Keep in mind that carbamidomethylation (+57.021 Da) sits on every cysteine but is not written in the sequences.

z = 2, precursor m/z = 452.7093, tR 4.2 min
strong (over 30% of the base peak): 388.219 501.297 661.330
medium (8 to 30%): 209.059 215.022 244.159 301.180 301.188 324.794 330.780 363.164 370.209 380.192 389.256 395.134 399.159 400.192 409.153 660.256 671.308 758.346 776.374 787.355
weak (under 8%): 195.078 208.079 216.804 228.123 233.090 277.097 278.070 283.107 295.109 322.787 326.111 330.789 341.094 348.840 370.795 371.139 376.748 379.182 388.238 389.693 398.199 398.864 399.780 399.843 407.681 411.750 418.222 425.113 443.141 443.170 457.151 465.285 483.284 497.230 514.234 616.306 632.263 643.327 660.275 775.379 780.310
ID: ENCISGPK
Confidence in the match: near certain, 99%
Modifications: only the fixed ones | Molecular formula: C36H61N11O14S | Precursor error: -8.8 ppm | Explained intensity: 41% | Bonds covered: 5 of 7 | Organism: Bos taurus | Observed mass: 903.404 Da | Order taken from the database: G6-K8
Matched peaks: y3+ (301.19); y4-H2O+ (370.21); y7-H2O++ (379.18); y4+ (388.22); y5-H2O+ (483.28); y5+ (501.30); y6-H2O+ (643.33); y6+ (661.33); y7-NH3+ (758.35); y7+ (775.38)

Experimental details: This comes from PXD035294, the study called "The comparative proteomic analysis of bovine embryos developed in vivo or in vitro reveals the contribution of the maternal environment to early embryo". The biological source of the sample is Bos taurus. Sample details: material: pool of 4 embryos; time: 8-12 cell stage. enzyme=trypsin. Source instrument: timsTOF.